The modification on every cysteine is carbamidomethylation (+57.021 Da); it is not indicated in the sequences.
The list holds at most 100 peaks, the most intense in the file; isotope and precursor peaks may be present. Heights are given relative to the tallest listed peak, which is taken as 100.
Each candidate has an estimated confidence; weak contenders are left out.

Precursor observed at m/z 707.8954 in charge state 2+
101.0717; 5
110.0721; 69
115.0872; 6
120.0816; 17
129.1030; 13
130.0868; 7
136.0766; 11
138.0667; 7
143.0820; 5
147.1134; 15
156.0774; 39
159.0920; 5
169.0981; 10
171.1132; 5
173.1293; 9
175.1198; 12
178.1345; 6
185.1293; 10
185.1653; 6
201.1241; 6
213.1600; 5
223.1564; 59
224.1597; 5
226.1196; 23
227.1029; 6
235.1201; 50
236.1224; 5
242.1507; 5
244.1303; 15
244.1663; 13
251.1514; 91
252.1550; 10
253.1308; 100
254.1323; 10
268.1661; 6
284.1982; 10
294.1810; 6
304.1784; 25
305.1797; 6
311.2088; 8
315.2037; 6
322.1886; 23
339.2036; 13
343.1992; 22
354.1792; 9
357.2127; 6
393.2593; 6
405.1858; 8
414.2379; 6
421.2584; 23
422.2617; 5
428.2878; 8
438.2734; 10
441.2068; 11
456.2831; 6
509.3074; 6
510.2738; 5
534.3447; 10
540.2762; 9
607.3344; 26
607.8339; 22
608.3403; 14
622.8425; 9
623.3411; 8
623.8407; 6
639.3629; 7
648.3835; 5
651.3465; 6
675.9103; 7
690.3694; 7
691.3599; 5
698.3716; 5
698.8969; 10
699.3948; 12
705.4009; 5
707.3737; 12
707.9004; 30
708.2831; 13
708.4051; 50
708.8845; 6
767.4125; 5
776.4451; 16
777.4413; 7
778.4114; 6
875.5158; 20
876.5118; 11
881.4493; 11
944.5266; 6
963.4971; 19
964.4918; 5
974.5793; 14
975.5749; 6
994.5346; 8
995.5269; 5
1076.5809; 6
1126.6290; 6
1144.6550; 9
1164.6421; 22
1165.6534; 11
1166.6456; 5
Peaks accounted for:
- 110.07: imm H
- 138.07: y1-H2O
- 156.08: y1
- 171.11: int. AV
- 185.13: int. LA
- 185.17: int. VL-CO
- 213.16: int. VL
- 223.16: a2
- 224.16: a2+i
- 235.12: y2-H2O
- 236.12: y2-H2O+i
- 251.15: b2
- 252.16: b2+i
- 253.13: y2
- 254.13: y2+i
- 284.20: int. LAV
- 304.18: b3-H2O
- 305.18: b3-H2O+i
- 322.19: b3
- 354.18: y3
- 357.21: int. AVVS
- 393.26: a4
- 421.26: b4
- 422.26: b4+i
- 441.21: y4
- 534.34: b5
- 540.28: y5
- 639.36: y13²⁺
- 648.38: b6
- 698.90: parent-H2O²⁺
- 699.39: parent-NH3²⁺
- 705.40: b7
- 707.90: parent²⁺
- 708.41: parent²⁺+i
- 767.41: y8
- 776.45: b8
- 777.44: b8+i
- 875.52: b9
- 876.51: b9+i
- 881.45: y9
- 974.58: b10
- 975.57: b10+i
- 994.53: y10
- 1076.58: y11-NH3
- 1144.66: b12-H2O
- 1164.64: y12
- 1165.65: y12+i
Top hit: HLAVLNGAVVSTPH
Estimated confidence: 99%
Modifications: none
Precursor error: +2.4 ppm
From protein: Mucin-2 (MUC2, Q02817)
Precursor neutral mass: 1413.776 Da
Order not fixed by the main ion series: none

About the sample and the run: The sample originates from Homo sapiens. Sample conditions: material: colorectal tissue, microdissected cells (FFPE); clinical group: cancer. Fragmentation: HCD.